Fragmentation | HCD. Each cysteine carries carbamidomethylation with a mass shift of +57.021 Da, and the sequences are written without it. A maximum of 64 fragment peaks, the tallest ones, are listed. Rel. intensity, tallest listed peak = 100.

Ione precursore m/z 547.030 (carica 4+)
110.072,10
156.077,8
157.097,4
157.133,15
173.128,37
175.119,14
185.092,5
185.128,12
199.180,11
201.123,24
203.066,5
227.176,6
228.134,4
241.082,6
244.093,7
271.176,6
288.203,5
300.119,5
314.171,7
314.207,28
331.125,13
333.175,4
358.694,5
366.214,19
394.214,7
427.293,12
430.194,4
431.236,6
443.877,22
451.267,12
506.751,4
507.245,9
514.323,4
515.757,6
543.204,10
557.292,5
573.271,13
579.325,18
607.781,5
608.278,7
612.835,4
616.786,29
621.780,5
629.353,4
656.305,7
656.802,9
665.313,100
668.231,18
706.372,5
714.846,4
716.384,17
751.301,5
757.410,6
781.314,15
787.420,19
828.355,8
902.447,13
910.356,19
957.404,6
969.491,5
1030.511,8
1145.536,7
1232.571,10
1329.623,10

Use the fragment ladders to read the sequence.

At charge 4+, a precursor m/z of 547.030 gives a neutral mass of 2184.091 Da.

Reading the y ions from the C-terminus, with water plus a proton (19.018) as the start:
y1 175.119: +156.101 = R
y2 288.203: +113.084 = L/I
y3 451.267: +163.064 = Y
y4 579.325: +128.058 = Q
y5 716.384: +137.059 = H
y6 787.420: +71.036 = A
y7 902.447: +115.027 = D
y8 1030.511: +128.064 = Q
y9 1145.536: +115.025 = D
y10 1232.571: +87.035 = S
y11 1329.623: +97.052 = P
Final y -> MH+: 855.48 = an unresolved gap

For the b series, read from the N-terminus and start from a proton (1.007):
b2 201.123: +200.116 = a gap (could be L/I + S, or T + V, in either order)
b3 314.207: +113.084 = L/I
b4 427.293: +113.086 = L/I
b5 514.323: +87.030 = S
b6 629.353: +115.030 = D
b7 757.410: +128.057 = Q

b 757.410 plus y 1329.623 differs from the neutral mass plus two protons by 99.07 = V

The steps fix [200.116 Da]LLSDQVPSDQDAHQYLR, where a mass stands for residues that they leave open. Each L may be isoleucine.

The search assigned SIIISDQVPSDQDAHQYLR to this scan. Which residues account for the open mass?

Gap 200.116 -> SI (200.116)
Calculated mass 2184.081 Da; observed 2184.091 Da.

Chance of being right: 99%
Assignments: {"110.072": "immonium H", "157.097": "internal PS-CO", "173.128": "a2", "175.119": "y1", "185.092": "internal PS", "199.180": "internal II-CO", "201.123": "b2", "203.066": "internal SD", "227.176": "internal II", "228.134": "internal QV", "244.093": "internal DQ", "271.176": "y2-NH3", "288.203": "y2", "300.119": "internal PSD", "314.207": "b3", "331.125": "internal SDQ", "358.694": "y5 2+", "394.214": "y6 2+", "427.293": "b4", "430.194": "internal SDQV", "443.877": "y11 3+", "451.267": "y3", "506.751": "y8-H2O 2+", "507.245": "y8-NH3 2+", "514.323": "b5", "515.757": "y8 2+", "543.204": "internal PSDQD", "573.271": "y9 2+", "579.325": "y4", "607.781": "y10-H2O 2+", "608.278": "y10-NH3 2+", "616.786": "y10 2+", "629.353": "b6", "656.305": "y11-H2O 2+", "656.802": "y11-NH3 2+", "665.313": "y11 2+", "714.846": "y12 2+", "716.384": "y5", "757.410": "b7", "787.420": "y6", "902.447": "y7", "1030.511": "y8", "1145.536": "y9", "1232.571": "y10", "1329.623": "y11"}